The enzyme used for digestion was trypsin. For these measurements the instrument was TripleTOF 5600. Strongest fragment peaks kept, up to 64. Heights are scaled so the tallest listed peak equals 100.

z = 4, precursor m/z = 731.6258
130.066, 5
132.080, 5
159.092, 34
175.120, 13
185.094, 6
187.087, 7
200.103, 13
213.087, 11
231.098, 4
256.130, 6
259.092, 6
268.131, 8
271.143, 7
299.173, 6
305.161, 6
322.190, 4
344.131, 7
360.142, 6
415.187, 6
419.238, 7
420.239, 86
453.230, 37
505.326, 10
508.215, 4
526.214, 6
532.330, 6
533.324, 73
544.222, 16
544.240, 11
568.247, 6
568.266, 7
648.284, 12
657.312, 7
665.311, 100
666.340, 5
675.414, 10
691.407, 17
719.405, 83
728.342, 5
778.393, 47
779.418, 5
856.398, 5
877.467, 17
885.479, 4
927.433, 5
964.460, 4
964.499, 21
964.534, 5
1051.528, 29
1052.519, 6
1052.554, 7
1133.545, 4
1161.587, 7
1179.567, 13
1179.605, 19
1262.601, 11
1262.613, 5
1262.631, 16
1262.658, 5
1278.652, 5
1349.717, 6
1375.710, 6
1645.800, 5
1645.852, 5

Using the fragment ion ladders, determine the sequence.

In neutral form, the 4+ precursor at m/z 731.6258 has a mass of 2922.474 Da.

y fragments, read from the C-terminus, starting with one water and one proton (19.018):
y1 175.120: +156.102 = R
y2 322.190: +147.070 = F
y3 453.230: +131.040 = M
y4 568.247: +115.017 = D
y5 665.311: +97.064 = P
y6 778.393: +113.082 = L/I
y7 877.467: +99.074 = V
y8 964.499: +87.032 = S
y9 1051.528: +87.029 = S
y10 1179.567: +128.039 = Q
y11 1278.652: +99.085 = V
Remainder from the last y ion to MH+: 1644.83 = unidentified residues

The b ions, taken from the N-terminus, build up from a proton (1.007):
b1 420.239: +419.232 = D with the terminal +304.21
b2 533.324: +113.085 = L/I
b3 719.405: +186.081 = W
b? 1262.613: +543.208 = unidentified residues
b? 1375.710: +113.097 = L/I
b? 1645.852: +270.142 = possibly N + R (order not shown)

Reading, N- to C-terminus: [iTRAQ8plex]-DLW<543.208>L<270.142>VQSSVLPDMFR (unresolved stretches are given as masses). Any L could be I.

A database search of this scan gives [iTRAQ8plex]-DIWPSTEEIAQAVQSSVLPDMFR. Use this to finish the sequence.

Gap 543.208 -> PSTEE (543.218)
Gap 270.142 -> AQA (270.133)
Whole peptide: calculated 2922.474 Da, measured 2922.474.

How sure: almost certain, 99%
Assigned peaks: imm. W (159.092), y1+ (175.120), int PS (185.094), int AQ (200.103), int PD (213.087), int TE (231.098), int EE (259.092), int AQA (271.143), int QAV (299.173), y2-NH3+ (305.161), y2+ (322.190), int PDM (344.131), int TEE (360.142), int PSTE (415.187), b1+ (420.239), y3+ (453.230), a2+ (505.326), b2+ (533.324), y4+ (568.247), y5-NH3+ (648.284), int PSTEEI (657.312), y5+ (665.311), y12-H2O++ (666.340), a3+ (691.407), b3+ (719.405), y6+ (778.393), y7+ (877.467), b5-H2O+ (885.479), y8+ (964.499), y9+ (1051.528), y10-H2O+ (1161.587), y10+ (1179.567), b8+ (1262.613), y11+ (1278.652), b9+ (1375.710), b12+ (1645.852)